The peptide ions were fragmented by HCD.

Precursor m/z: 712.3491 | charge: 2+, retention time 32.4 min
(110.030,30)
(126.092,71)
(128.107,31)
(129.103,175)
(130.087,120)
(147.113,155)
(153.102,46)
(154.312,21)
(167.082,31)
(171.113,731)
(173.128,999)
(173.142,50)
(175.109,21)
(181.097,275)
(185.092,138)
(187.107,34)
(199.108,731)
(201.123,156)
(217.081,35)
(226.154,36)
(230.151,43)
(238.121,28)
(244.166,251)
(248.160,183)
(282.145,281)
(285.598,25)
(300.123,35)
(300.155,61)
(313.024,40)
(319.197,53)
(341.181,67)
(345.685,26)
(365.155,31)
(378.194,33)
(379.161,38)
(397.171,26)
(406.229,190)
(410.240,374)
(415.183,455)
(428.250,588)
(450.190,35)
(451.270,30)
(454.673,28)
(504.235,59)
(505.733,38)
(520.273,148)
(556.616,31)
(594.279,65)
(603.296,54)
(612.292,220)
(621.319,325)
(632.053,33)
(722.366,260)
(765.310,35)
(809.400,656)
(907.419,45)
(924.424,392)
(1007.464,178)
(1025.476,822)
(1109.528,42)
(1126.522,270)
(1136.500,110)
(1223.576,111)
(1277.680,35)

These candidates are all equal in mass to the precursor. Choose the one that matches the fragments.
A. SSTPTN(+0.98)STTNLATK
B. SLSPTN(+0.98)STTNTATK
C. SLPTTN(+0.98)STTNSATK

C, peptide SLPTTN(+0.98)STTNSATK. b and y ions with a match: 3 for A, 6 for B and 14 for C.

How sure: high
Fragment ions: 129.103 is y1-18, 130.087 is y1-17, 147.113 is y1, 171.113 is int. PT-28, 173.128 is a2, 181.097 is int. PT-18, 199.108 is int. PT, 201.123 is b2, 217.081 is int. TN(+0.98), 230.151 is y2-18, 248.160 is y2, 282.145 is int. PTT-18, 300.155 is int. PTT, 319.197 is y3, 406.229 is y4, 415.183 is int. PTTN(+0.98), 504.235 is y10-18^2, 520.273 is y5, 612.292 is y12^2, 621.319 is y6, 722.366 is y7, 809.400 is y8, 924.424 is y9, 1007.464 is y10-18, 1025.476 is y10, 1126.522 is y11, 1223.576 is y12